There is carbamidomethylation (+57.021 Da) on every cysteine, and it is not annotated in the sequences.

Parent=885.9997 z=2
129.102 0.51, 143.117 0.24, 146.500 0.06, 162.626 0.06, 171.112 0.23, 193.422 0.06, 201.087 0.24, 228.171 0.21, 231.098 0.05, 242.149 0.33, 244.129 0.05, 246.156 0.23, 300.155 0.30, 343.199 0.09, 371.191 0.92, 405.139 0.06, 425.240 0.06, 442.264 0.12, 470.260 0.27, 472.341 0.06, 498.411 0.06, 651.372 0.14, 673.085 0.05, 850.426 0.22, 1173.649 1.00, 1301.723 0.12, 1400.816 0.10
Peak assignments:
ion	m/z
y2	246.156
y8	850.426
y11	1173.649
y12^2	651.372
y13	1400.816
b2	171.112
b3	242.149
b4	371.191
b5	470.260
a2	143.117
a4	343.199
a5	442.264
AE internal	201.087
VK internal	228.171
VAE internal	300.155
Match: AVAEVKPLLSSTSIEAR [probable, 90%]
Intensity explained: 79%
Backbone bonds with an ion: 7 of 16
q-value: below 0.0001
Measured neutral mass: 1769.985 Da
Order taken from the database: A1-V2, P7-L9, S10-E15, A16-R17

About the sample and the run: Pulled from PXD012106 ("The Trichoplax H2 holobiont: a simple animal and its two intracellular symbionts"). The sample derives from Trichoplax sp. H2. Experimental condition: material: whole animals. Enzyme used for proteolysis: trypsin. Instrument: Q Exactive; fragmentation: HCD.